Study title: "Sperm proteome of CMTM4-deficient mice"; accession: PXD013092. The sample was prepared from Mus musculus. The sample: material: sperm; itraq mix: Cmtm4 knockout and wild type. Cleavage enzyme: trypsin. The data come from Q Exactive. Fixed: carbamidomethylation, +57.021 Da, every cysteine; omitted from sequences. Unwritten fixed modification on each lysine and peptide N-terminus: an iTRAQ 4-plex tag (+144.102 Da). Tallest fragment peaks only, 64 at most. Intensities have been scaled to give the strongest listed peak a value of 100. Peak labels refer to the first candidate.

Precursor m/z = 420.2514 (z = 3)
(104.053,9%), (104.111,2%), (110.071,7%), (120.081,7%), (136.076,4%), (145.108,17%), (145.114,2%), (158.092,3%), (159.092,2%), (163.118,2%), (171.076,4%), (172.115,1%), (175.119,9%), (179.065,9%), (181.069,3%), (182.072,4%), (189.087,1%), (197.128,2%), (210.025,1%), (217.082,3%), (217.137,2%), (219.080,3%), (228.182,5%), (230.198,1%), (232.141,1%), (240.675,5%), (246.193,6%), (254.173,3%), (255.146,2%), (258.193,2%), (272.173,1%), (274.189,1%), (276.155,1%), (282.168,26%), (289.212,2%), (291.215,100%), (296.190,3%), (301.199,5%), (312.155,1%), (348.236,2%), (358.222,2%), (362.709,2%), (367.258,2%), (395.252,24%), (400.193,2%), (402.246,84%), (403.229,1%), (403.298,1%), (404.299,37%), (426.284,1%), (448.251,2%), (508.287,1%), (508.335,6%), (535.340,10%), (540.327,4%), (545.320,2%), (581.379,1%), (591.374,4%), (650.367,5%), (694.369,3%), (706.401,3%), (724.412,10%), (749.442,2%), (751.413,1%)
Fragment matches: 291.215 (y_1) | 404.299 (y_2) | 535.340 (y_3) | 650.367 (y_4) | 751.413 (y_5) | 282.168 (b_1) | 395.252 (b_2) | 508.335 (b_3) | 724.412 (b_5) | 362.709 (b_5(2+)) | 274.189 (y_1-NH3) | 591.374 (b_4-H2O) | 296.190 (b_4-H2O(2+)) | 706.401 (b_5-H2O) | 254.173 (a_1) | 367.258 (a_2) | 189.087 (internal TD-CO) | 217.082 (internal TD) | 104.053 (Imm-M) | 110.071 (Imm-H) | 145.108 (cleaved tag)
Peptide call: HILTDMLK
Match probability: 0.99
Could also be: nothing close
Modifications: only the fixed ones | Theoretical neutral mass: 1257.7359 Da | Error: -2.8 ppm | Matched intensity: 57% | Source protein: Fibrous sheath-interacting protein 2 (Fsip2, A2ARZ3)